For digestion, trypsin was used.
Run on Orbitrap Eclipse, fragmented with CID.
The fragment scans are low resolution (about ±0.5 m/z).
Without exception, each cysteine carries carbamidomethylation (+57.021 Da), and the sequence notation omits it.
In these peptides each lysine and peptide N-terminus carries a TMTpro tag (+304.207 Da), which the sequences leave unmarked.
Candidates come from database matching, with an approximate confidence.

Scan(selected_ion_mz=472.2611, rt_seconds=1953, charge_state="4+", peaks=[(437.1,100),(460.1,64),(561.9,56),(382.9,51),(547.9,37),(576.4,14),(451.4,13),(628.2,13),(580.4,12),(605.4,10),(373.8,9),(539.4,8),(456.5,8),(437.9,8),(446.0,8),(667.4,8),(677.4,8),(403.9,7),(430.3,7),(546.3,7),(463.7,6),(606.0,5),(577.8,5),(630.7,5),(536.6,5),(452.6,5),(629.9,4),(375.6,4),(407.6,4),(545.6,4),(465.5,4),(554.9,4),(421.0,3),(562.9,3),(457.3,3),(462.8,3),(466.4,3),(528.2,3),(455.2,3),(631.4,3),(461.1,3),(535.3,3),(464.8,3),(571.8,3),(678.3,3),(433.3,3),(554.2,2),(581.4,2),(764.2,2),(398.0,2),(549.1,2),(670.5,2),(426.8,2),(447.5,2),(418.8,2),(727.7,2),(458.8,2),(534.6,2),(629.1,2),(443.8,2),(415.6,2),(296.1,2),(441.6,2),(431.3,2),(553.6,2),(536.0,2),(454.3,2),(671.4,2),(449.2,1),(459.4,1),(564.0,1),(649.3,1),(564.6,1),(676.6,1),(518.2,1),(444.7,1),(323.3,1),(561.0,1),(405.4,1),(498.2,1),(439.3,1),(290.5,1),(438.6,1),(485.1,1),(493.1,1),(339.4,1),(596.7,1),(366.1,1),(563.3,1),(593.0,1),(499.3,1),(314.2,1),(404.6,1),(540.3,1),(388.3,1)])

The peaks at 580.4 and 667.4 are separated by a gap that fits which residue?
That is a gap of 87.0, so it matches serine (S) (residue mass 87.0).

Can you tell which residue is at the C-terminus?
Lysine, K.

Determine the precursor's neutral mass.
The neutral mass is 1885.015 Da, from (m/z − 1.00728) × 4.

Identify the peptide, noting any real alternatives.
1. QLMHNGHPSEK (high)

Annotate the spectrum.
382.9: y4^2+
451.4: y1 or y5^2+
546.3: b2
561.9: b7^2+
580.4: y2
581.4: y2 isotope
605.4: y8^2+
667.4: y3
677.4: b3
678.3: b3 isotope

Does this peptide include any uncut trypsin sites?
None were missed.

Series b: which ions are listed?
b2, b3 and b7.